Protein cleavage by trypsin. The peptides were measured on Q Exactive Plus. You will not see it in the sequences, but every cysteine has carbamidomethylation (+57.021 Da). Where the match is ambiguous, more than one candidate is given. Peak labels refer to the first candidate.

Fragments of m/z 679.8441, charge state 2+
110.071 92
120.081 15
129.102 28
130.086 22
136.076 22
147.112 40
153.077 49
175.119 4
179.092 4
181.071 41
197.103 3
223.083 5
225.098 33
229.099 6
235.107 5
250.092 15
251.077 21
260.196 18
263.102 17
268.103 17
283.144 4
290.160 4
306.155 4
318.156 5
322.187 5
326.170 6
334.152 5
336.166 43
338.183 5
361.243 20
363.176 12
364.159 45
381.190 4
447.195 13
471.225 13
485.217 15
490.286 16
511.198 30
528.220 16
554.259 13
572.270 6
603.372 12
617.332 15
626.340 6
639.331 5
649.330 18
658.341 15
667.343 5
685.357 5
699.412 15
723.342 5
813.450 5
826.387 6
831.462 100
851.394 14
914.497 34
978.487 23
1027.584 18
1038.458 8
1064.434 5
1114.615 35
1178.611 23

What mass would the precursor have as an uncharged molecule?
Subtract 1.00728 from the m/z and multiply the result by 2: 1357.674 Da.

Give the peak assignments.
- 147.112: y1 +K
- 260.196: y2 +L
- 361.243: y3 +T
- 490.286: y4 +E
- 603.372: y5 +L
- 831.462: y7 +PM
- 1178.611: y10 +SLM[+15.9949]
- 181.071: b1 +[+43.0058]-H
- 268.103: b2 +S
- 381.190: b3 +L
- 528.220: b4 +M[+15.9949]
- 129.102: y1-H2O
- 130.086: y1-NH3
- 813.450: y7-H2O
- 914.497: y8-CH4SO
- 1027.584: y9-CH4SO
- 1114.615: y10-CH4SO
- 250.092: b2-H2O
- 363.176: b3-H2O
- 851.394: b7-H2O
- 153.077: a1
- 229.099: internal PM
- 471.225: internal PMLE
- 572.270: internal PMLET
- 685.357: internal PMLETL
- 110.071: imm H

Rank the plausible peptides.
1) [+43.0058]-HSLM[+15.9949]PMLETLK (prob. 90%)

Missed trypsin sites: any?
No, none.

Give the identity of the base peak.
m/z 831.462 = y7; the last 7 residues (PMLETLK), charge 1+.

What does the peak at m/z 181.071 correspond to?
The annotation at m/z 181.071 is b1, which stands for the first residue (H), charge 1+.

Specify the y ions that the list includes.
y1, y2, y3, y4, y5, y7 and y10.